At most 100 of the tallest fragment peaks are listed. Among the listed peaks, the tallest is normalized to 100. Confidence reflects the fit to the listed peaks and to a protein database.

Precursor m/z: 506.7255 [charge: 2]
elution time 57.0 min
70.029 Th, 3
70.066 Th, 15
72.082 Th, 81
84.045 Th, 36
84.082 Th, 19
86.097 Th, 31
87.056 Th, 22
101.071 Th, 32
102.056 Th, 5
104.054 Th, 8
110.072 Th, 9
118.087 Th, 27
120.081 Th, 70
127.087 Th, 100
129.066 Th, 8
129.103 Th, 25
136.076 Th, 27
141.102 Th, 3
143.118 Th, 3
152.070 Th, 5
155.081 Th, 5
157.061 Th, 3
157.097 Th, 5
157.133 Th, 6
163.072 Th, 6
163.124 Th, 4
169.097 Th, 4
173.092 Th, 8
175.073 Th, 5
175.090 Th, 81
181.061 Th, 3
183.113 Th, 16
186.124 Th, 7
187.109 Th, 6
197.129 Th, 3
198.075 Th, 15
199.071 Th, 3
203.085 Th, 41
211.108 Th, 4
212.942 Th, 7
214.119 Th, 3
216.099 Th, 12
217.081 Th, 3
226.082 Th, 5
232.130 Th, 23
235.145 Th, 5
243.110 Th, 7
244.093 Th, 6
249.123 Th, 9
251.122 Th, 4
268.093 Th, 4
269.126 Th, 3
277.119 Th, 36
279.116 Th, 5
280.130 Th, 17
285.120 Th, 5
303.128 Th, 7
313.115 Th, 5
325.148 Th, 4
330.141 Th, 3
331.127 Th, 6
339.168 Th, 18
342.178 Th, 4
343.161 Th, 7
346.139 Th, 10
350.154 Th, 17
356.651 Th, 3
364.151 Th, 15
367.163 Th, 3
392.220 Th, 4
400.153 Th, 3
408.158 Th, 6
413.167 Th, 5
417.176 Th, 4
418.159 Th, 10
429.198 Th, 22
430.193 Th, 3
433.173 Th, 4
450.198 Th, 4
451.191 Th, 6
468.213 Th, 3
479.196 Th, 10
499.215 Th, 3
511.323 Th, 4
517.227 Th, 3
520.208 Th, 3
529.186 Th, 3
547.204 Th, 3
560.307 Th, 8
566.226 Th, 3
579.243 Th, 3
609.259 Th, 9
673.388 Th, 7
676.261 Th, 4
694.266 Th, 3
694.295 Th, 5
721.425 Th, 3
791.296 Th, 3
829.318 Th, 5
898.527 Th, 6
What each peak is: y1 = 118.087, y2 = 232.130, b2 = 203.085, b3 = 350.154, b4 = 479.196, b5 = 566.226, y2-H2O = 214.119, y3-H2O = 342.178, y3-NH3 = 343.161, y4-NH3 = 430.193, y5-NH3 = 517.227, a2 = 175.090, internal SSQ-H2O = 285.120, internal SSQ = 303.128, internal SQN = 330.141, internal FES-H2O = 346.139, internal FES = 364.151, internal MFE = 408.158, internal SSQN = 417.176, imm(V) = 72.082, imm(E-H2O) = 84.045, imm(N) = 87.056, imm(Q) = 101.071, imm(E) = 102.056, imm(M) = 104.054, imm(F) = 120.081
First choice: AMFESSQNV
How sure: 0.99
Other candidates: nothing close
Molecular formula: C42H65N11O16S
Monoisotopic mass: 1011.4331 Da
Precursor error: +3.3 ppm
Intensity explained: 45%
Protein: Exportin-4 (XPO4, Q9C0E2)
Position in protein: 249-257
Organism: Homo sapiens
Measured neutral mass: 1011.436 Da
Residues whose order the peaks leave open: A1-M2, S6-Q7

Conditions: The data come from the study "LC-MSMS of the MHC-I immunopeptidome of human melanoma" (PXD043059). Sample origin: Homo sapiens. Sample details: extract: MHC class I immunoprecipitated peptides. There was no protease digestion in this experiment. The measurements were made on orbitrap.